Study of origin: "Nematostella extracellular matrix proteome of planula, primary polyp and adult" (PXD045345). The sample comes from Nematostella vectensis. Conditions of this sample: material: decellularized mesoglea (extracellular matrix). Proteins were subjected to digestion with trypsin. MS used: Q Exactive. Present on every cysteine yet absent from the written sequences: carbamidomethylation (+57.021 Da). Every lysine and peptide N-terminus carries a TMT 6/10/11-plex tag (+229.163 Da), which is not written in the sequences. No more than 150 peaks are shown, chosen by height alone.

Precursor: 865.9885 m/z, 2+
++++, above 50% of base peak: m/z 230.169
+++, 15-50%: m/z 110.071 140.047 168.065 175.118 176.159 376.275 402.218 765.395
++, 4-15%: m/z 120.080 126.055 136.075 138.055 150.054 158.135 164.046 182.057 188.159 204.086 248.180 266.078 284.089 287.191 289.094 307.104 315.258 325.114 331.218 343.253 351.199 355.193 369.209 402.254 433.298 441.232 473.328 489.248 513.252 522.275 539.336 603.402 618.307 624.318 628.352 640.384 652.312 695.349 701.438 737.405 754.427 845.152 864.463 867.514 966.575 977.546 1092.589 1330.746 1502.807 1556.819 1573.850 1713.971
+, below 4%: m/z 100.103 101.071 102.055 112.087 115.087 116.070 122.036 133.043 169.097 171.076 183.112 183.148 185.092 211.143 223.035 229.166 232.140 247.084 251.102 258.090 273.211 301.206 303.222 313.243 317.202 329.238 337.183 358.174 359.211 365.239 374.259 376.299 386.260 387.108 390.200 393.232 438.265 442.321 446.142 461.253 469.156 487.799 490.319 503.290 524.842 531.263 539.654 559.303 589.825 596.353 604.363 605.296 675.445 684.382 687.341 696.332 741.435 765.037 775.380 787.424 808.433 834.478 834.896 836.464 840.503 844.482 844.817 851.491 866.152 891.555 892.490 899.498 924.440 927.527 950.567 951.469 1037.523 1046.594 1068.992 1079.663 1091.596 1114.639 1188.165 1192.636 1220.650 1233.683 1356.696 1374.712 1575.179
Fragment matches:
y1 376.275
y2 539.336
y3 640.384
y4 754.427
y6 966.575
y7 1079.663
b1 287.191
b2 402.218
b3 489.248
b4 652.312
b5 765.395
b7 977.546
b8 1091.596
b9 1192.636
y4-NH3 737.405
a3 461.253
a4 624.318
imm. Y 136.075
whole tag 230.169
Leading candidate: GDSYIVLNTYK, 0.99
Error: -1.8 ppm; Matched intensity: 33%; Neutral mass: 1729.962 Da; Order taken from the database: V6-L7